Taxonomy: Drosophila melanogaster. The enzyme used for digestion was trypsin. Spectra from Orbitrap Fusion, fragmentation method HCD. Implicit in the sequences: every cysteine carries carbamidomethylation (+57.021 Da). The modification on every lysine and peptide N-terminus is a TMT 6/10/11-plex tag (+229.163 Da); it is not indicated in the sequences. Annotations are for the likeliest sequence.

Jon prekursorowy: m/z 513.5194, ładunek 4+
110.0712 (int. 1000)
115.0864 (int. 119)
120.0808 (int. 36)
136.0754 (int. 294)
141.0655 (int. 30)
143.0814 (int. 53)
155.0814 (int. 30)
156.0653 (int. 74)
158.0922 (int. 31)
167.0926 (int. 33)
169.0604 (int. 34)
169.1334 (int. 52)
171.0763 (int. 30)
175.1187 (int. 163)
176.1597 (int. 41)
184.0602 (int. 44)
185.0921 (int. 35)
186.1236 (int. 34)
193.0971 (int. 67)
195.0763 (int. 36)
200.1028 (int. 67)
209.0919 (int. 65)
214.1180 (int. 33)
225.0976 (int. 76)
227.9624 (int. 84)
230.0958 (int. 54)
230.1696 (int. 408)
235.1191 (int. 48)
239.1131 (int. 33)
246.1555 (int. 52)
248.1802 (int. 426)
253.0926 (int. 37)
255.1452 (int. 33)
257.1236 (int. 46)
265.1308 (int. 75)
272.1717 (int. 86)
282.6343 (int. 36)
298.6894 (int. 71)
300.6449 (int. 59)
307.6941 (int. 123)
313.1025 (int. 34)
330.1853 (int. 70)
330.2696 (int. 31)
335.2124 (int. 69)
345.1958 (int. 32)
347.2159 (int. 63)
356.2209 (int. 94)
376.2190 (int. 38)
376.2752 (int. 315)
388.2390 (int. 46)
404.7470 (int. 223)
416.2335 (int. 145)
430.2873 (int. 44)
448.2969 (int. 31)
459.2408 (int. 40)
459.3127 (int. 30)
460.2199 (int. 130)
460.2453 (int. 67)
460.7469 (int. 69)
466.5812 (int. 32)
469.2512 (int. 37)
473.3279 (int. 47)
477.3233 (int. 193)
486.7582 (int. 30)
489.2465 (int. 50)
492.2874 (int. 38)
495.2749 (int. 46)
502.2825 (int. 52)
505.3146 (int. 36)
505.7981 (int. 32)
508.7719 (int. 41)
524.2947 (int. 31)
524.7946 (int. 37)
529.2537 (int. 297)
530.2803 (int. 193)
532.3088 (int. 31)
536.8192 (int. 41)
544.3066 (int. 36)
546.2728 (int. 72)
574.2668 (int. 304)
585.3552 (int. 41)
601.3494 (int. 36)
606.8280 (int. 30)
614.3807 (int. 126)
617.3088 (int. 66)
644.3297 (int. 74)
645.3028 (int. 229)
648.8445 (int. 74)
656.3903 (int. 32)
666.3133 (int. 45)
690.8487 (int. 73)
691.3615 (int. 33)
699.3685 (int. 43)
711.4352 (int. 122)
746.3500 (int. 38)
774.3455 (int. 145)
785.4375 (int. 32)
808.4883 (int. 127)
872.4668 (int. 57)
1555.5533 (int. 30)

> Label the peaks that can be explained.
376.2752 y1 +K, 477.3233 y2 +T, 614.3807 y3 +H, 307.6941 y3^2, 711.4352 y4 +P, 356.2209 y4^2, 808.4883 y5 +P, 404.7470 y5^2, 345.1958 b1 +D, 460.2199 b2 +D, 574.2668 b3 +N, 645.3028 b4 +A, 774.3455 b5 +E, 459.3127 y2-H2O, 298.6894 y3-H2O^2, 347.2159 y4-H2O^2, 524.2947 y7-NH3^2, 546.2728 a3, 617.3088 a4, 746.3500 a5, 214.1180 int(AAA), 110.0712 Imm-H, 230.1696 whole tag, 524.7946 y7-NH3^2 13C

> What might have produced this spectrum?
DDNAEAAAQQPPHTK
Match confidence: 0.99

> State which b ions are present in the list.
b1, b2, b3, b4 and b5.

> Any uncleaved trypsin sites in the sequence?
Zero missed sites.